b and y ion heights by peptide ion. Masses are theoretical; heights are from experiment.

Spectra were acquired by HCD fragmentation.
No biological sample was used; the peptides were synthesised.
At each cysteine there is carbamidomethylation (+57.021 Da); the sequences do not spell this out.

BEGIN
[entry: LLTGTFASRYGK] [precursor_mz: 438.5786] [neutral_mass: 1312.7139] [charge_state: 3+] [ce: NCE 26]
• 147.1128/35 <y1>
• 204.1343/15 <y2>
• 227.1754/186 <b2>
• 328.2231/8 <b3>
• 341.1876/6 <y6^2>
• 367.1976/13 <y3>
• 414.7218/54 <y7^2>
• 465.2456/91 <y8^2>
• 493.7563/161 <y9^2>
• 523.2987/14 <y4>
• 544.2802/999 <y10^2>
• 584.3115/11 <b11^2>
• 600.8222/224 <y11^2>
• 610.3307/60 <y5>
• 681.3679/103 <y6>
• 828.4363/62 <y7>
• 929.4839/15 <y8>
• 986.5054/15 <y9>
END

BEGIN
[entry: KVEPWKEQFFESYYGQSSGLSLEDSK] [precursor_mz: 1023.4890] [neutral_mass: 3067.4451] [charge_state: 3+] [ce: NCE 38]
• 147.1128/264 <y1>
• 228.1707/127 <b2>
• 234.1448/999 <y2>
• 349.1718/577 <y3>
• 357.2133/759 <b3>
• 478.2144/643 <y4>
• 591.2985/500 <y5>
• 640.3453/202 <b5>
• 678.3304/980 <y6>
• 791.4146/171 <y7>
• 848.4360/460 <y8>
• 897.4828/95 <b7>
• 935.4680/509 <y9>
• 1022.5001/613 <y10>
• 1025.5415/143 <b8>
• 1172.6099/92 <b9>
• 1207.5801/469 <y12>
• 1370.6434/185 <y13>
END

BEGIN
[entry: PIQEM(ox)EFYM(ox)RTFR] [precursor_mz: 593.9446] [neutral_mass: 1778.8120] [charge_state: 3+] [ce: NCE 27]
• 175.1190/29 <y1>
• 211.1441/263 <b2>
• 322.1874/4 <y2>
• 339.2027/103 <b3>
• 363.6894/5 <y5^2>
• 423.2350/8 <y3>
• 445.2211/20 <y6^2>
• 468.2453/23 <b4>
• 518.7553/52 <y7^2>
• 583.2766/35 <y8^2>
• 615.2807/4 <b5>
• 656.7943/90 <y9^2>
• 721.3156/357 <y10^2>
• 744.3232/91 <b6>
• 785.3448/999 <y11^2>
• 841.8869/284 <y12^2>
• 891.3917/11 <b7>
END

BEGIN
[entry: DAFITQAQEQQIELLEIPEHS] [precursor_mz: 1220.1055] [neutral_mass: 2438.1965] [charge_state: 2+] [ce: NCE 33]
• 187.0713/55 <b2>
• 243.1088/331 <y2>
• 334.1397/449 <b3>
• 372.1514/32 <y3>
• 447.2238/102 <b4>
• 469.2041/999 <y4>
• 548.2715/65 <b5>
• 582.2882/255 <y5>
• 676.3301/58 <b6>
• 711.3308/125 <y6>
• 747.3672/85 <b7>
• 824.4149/132 <y7>
• 875.4258/36 <b8>
• 937.4989/93 <y8>
• 1004.4683/45 <b9>
• 1066.5415/111 <y9>
• 1179.6256/80 <y10>
• 1260.5854/26 <b11>
END

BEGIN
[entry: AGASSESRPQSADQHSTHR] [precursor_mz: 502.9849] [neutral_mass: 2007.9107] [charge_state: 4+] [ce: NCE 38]
• 129.0659/537 <b2>
• 175.1190/431 <y1>
• 200.1030/103 <b3>
• 312.1779/81 <y2>
• 319.1619/293 <y5^2>
• 383.1912/112 <y6^2>
• 413.2256/197 <y3>
• 500.2576/999 <y4>
• 502.9101/145 <y13^3>
• 545.9243/99 <y14^3>
• 574.9349/139 <y15^3>
• 603.9456/141 <y16^3>
• 627.6246/82 <y17^3>
• 632.2949/103 <y11^2>
• 637.3165/348 <y5>
• 753.8615/197 <y13^2>
• 765.3751/193 <y6>
• 818.3828/260 <y14^2>
• 861.8987/226 <y15^2>
• 880.4020/113 <y7>
• 905.4148/265 <y16^2>
• 1038.4712/67 <y9>
• 1244.5502/65 <b13>
• 1263.5825/112 <y11>
END

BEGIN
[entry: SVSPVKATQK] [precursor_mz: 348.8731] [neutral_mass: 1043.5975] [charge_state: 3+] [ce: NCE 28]
• 147.1128/999 <y1>
• 187.1077/245 <b2>
• 275.1714/87 <y2>
• 337.7134/64 <y6^2>
• 376.2191/105 <y3>
• 386.2398/638 <y7^2>
• 429.7558/831 <y8^2>
• 447.2562/266 <y4>
• 470.2609/97 <b5>
• 575.3511/515 <y5>
• 674.4196/296 <y6>
• 771.4723/113 <y7>
END

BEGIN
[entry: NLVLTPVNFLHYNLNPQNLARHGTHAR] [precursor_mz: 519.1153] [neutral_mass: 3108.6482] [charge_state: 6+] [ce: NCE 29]
• 175.1190/32 <y1>
• 228.1343/219 <b2>
• 246.1561/8 <y2>
• 327.2027/325 <b3>
• 340.1933/72 <y9^3>
• 383.2150/22 <y3>
• 417.7257/10 <y7^2>
• 420.8938/12 <y11^3>
• 440.2867/139 <b4>
• 453.2443/999 <y8^2>
• 453.2447/999 <y12^3>
• 484.2627/18 <y4>
• 491.2590/91 <y13^3>
• 509.7863/104 <y9^2>
• 528.9537/16 <y14^3>
• 541.3344/148 <b5>
• 566.8077/479 <y10^2>
• 621.3224/41 <y16^3>
• 630.8370/150 <y11^2>
• 638.3872/43 <b6>
• 667.0088/80 <y17^3>
• 678.3430/24 <y6>
• 679.3634/675 <y12^2>
• 704.7034/23 <y18^3>
• 706.3903/16 <b12^2>
• 736.3849/111 <y13^2>
• 753.7263/38 <y19^3>
• 791.7405/100 <y20^3>
• 824.7634/36 <y21^3>
• 849.9484/33 <y15^2>
• 857.1143/19 <y22^3>
• 931.4800/40 <y16^2>
END

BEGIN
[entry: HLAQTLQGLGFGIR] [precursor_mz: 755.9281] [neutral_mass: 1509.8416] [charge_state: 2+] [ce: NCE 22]
• 175.1190/51 <y1>
• 251.1503/889 <b2>
• 288.2030/29 <y2>
• 322.1874/140 <b3>
• 450.2459/132 <b4>
• 549.3143/168 <y5>
• 551.2936/90 <b5>
• 664.3777/92 <b6>
• 687.3986/85 <y13^2>
• 719.4199/195 <y7>
• 792.4363/141 <b7>
• 847.4785/189 <y8>
• 960.5625/116 <y9>
• 962.5418/142 <b9>
• 1061.6102/185 <y10>
• 1189.6688/213 <y11>
• 1260.7059/999 <y12>
• 1336.7372/26 <b13>
END

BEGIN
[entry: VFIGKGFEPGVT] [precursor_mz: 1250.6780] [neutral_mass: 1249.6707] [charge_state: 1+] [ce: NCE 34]
• 120.0655/7 <y1>
• 247.1441/999 <b2>
• 360.2282/157 <b3>
• 373.2082/280 <y4>
• 417.2496/117 <b4>
• 502.2508/36 <y5>
• 545.3446/93 <b5>
• 602.3661/364 <b6>
• 749.4344/219 <b7>
• 834.4356/83 <y8>
• 878.4771/314 <b8>
• 891.4570/86 <y9>
• 975.5298/14 <b9>
• 1004.5411/35 <y10>
• 1032.5513/23 <b10>
• 1131.6198/75 <b11>
• 1151.6095/12 <y11>
END

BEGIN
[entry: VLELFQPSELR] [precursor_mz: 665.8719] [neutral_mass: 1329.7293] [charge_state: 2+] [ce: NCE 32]
• 175.1190/70 <y1>
• 213.1598/490 <b2>
• 288.2030/68 <y2>
• 342.2024/410 <b3>
• 417.2456/8 <y3>
• 438.7323/6 <y7^2>
• 455.2864/85 <b4>
• 504.2776/39 <y4>
• 559.7957/5 <y9^2>
• 601.3304/999 <y5>
• 616.3377/6 <y10^2>
• 729.3890/370 <y6>
• 876.4574/726 <y7>
• 989.5414/412 <y8>
• 1118.5841/468 <y9>
• 1231.6681/38 <y10>
END